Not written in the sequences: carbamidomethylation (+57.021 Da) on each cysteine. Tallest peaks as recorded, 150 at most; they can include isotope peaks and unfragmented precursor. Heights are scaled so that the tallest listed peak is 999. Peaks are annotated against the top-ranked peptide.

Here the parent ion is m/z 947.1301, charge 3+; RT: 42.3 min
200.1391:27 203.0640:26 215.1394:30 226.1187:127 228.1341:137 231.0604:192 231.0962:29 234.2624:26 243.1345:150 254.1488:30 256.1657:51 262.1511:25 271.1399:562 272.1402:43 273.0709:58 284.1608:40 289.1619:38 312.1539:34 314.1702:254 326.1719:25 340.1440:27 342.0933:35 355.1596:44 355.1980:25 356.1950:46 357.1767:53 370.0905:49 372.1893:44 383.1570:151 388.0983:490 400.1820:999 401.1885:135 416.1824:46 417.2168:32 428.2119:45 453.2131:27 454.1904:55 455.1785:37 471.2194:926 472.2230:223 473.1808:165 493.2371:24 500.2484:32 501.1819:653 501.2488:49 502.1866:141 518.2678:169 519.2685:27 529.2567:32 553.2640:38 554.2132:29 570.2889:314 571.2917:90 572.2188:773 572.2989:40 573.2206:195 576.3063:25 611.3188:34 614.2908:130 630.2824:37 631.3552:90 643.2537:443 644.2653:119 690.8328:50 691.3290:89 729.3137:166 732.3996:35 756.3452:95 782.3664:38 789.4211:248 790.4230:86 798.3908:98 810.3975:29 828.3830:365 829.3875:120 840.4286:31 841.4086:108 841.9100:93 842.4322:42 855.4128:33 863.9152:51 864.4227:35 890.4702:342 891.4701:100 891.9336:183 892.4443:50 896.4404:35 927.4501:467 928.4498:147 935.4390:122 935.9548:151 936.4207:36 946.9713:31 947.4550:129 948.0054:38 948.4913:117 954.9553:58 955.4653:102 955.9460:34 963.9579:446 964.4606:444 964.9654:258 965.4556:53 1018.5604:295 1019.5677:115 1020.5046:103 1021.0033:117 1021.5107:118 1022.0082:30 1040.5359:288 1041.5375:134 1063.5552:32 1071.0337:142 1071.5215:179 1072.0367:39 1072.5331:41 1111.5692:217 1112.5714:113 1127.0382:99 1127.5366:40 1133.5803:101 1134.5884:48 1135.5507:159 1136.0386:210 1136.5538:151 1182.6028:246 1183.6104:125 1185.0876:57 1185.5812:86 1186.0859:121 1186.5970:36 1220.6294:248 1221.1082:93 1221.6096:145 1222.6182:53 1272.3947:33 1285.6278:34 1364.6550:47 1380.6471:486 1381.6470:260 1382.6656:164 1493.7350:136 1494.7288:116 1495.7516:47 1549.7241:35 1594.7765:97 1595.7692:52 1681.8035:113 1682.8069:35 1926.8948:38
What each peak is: int(SD) at 203.06, int(TL) at 215.14, int(ET) at 231.10, int(LE) at 243.13, b2 at 271.14, b2 isotope at 272.14, y2 at 289.16, int(LEA) at 314.17, a3 at 372.19, b3-NH3 at 383.16, b3 at 400.18, b3 isotope at 401.19, y3 at 417.22, b4-H2O at 453.21, b4-NH3 at 454.19, b4 at 471.22, b4 isotope at 472.22, y4-H2O at 500.25, y4-NH3 at 501.25, y4 at 518.27, y4 isotope at 519.27, b5-NH3 at 553.26, b5 at 570.29, b5 isotope at 571.29, b5 2nd isotope at 572.30, y5 at 631.36, y12^2 at 690.83, y6 at 732.40, b7-H2O at 782.37, y7 at 789.42, y7 isotope at 790.42, y15^2 at 841.41, y15^2 isotope at 841.91, y8 at 890.47, y8 isotope at 891.47, y16^2 at 891.93, b8-NH3 at 896.44, y17^2 at 935.44, y18-H2O^2 at 954.96, y18-NH3^2 at 955.47, y18^2 at 963.96, y18^2 isotope at 964.46, y18^2 2nd isotope at 964.97, y9 at 1018.56, y9 isotope at 1019.57, y19^2 at 1020.50, y19^2 isotope at 1021.00, y19^2 2nd isotope at 1021.51, y19^2 3rd isotope at 1022.01, y20^2 at 1071.03, y21-NH3^2 at 1127.04, y21-NH3^2 isotope at 1127.54, y10 at 1133.58, y10 isotope at 1134.59, y21^2 at 1135.55, y22^2 at 1185.09, y22^2 isotope at 1185.58, y22^2 2nd isotope at 1186.09, y22^2 3rd isotope at 1186.60, y11 at 1220.63, y12 at 1380.65, y12 isotope at 1381.65, y13 at 1493.74, y13 isotope at 1494.73, y14 at 1594.78, y14 isotope at 1595.77, y15 at 1681.80, y15 isotope at 1682.81, y18 at 1926.89
Match: [+43.0058]-NLEAVETLGSTSTICSDKTGTLTQNR
Confidence: 99%
Could also be: nothing close
Mods: carbamylation on the N-terminus
Precursor mass error: +0.7 ppm
Matched intensity: 53%
Bonds covered: 23 of 25
Observed mass: 2838.368 Da
Order not fixed by the main ion series: N1-L2, N25-R26

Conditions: The sample under study is from Homo sapiens. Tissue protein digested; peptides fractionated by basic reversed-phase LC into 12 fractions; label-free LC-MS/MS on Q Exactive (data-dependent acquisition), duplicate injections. Sample details: material: lung tissue; clinical group: adjacent non-tumor lung; method: label-free LC-MS/MS, Q Exactive, basic reversed-phase fractionation; fraction: bRPLC fraction 06. Digestion protease: trypsin. Fragmented using HCD.